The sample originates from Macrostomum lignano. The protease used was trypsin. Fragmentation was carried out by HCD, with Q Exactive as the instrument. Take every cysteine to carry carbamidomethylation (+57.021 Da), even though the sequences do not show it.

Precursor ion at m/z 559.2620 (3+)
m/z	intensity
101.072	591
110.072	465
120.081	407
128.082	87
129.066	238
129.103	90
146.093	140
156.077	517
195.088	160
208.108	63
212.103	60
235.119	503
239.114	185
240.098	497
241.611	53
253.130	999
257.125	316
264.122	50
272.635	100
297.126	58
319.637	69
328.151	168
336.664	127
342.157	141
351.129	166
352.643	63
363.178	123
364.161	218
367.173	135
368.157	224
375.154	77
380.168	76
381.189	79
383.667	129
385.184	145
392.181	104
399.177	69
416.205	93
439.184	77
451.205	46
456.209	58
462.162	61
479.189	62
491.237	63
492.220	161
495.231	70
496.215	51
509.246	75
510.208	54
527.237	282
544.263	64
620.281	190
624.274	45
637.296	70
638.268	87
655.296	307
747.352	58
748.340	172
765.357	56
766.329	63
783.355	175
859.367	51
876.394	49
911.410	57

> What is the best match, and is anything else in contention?
1. FGHGQQQQQQQQPH 0.99

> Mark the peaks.
| m/z | ion |
|---|---|
| 253.13 | y2 |
| 101.07 | imm. Q |
| 156.08 | y1 |
| 235.12 | y2-18 |
| 110.07 | imm. H |
| 120.08 | imm. F |
| 257.13 | int QQ |
| 655.30 | b6 |
| 527.24 | b5 |
| 364.16 | y3-17 |
| 620.28 | y5-17 |
| 783.36 | b7 |
| 748.34 | y6-17 |
| 328.15 | b6^2 |
| 492.22 | y4-17 |
| 195.09 | int GH |
| 385.18 | int QQQ |
| 342.16 | b3 |
| 383.67 | b7-17^2 |
| 363.18 | y3-18 |
| 392.18 | b7^2 |
| 638.27 | b6-17 |
| 381.19 | y3 |
| 380.17 | int GHGQ |
| 509.25 | y4 |
| 319.64 | b6-17^2 |
| 399.18 | b4 |
| 491.24 | y4-18 |
| 766.33 | b7-17 |
| 456.21 | b8^2 |
| 911.41 | b8 |
| 765.36 | y6 |
| 510.21 | b5-17 |
| 264.12 | b5^2 |
| 876.39 | y7-17 |
| 451.21 | int HGQQ |

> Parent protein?
ZZ-type domain-containing protein (BOX15_Mlig024250g1, A0A267FG52), residues 245 to 258; the same sequence is also encoded elsewhere (other genes: 1).

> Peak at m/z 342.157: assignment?
That's b3 at m/z 342.157, in other words the first 3 residues (FGH), charge 1+.

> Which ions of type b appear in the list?
b3, b4, b5, b6, b7 and b8.